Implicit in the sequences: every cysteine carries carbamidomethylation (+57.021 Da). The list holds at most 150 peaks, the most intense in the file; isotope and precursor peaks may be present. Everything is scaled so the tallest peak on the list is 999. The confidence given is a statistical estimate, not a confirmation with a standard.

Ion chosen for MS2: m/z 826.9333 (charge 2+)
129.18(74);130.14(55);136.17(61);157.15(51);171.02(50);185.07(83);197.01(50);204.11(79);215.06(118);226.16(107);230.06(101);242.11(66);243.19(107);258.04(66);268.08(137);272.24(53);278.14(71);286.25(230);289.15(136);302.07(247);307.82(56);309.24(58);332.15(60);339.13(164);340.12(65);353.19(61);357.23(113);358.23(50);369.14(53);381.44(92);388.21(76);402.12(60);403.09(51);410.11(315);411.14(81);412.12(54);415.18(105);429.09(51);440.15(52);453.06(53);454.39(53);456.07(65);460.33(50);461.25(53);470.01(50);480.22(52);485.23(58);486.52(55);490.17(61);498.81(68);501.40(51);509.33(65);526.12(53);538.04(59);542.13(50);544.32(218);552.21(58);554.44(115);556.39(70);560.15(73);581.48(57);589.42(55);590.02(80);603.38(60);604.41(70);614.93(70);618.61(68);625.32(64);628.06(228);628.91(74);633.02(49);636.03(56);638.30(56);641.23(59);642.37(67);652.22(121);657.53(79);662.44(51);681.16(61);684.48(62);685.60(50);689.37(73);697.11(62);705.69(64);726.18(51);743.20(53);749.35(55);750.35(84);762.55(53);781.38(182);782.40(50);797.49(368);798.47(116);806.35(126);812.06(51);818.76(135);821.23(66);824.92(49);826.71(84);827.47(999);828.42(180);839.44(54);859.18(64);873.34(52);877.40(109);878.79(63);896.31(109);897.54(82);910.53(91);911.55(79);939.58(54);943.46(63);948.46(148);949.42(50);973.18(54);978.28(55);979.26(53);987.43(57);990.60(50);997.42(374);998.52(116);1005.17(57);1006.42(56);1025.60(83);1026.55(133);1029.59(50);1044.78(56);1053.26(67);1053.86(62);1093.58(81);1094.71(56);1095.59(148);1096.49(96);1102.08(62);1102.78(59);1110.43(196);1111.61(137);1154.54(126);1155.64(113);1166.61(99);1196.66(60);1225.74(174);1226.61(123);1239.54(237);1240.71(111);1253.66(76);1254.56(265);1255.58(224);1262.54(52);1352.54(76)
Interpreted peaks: no ion series assigned
ID: unassigned

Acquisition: The digestion used trypsin. Instrument: Orbitrap Fusion; fragmentation: HCD. Fragment m/z values are accurate only to about 0.5.